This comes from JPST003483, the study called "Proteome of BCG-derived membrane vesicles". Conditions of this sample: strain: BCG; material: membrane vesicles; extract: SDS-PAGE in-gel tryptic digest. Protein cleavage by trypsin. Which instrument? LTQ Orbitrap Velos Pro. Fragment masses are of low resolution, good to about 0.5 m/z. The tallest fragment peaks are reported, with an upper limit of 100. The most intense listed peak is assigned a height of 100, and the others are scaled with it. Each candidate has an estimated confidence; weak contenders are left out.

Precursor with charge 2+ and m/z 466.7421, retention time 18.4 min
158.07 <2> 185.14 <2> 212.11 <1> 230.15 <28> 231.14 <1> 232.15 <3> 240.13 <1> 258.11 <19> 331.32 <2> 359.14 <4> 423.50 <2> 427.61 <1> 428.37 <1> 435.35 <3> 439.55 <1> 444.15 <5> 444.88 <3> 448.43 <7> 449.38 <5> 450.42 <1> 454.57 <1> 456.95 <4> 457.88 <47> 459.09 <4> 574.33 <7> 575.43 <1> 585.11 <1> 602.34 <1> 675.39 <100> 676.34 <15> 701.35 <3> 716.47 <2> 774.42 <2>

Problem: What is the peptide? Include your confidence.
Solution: (+57.02)-TVTDQVGR (confidence 85%)

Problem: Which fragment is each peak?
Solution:
158.07 → y1-NH3
230.15 → a2
232.15 → y2
258.11 → b2
359.14 → b3
457.88 → precursor-H2O²⁺
675.39 → y6
676.34 → y6 13C
701.35 → b6

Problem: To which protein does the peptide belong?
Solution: Bacterioferritin BfrB (bfrB, P9WNE5), residues 101 to 108.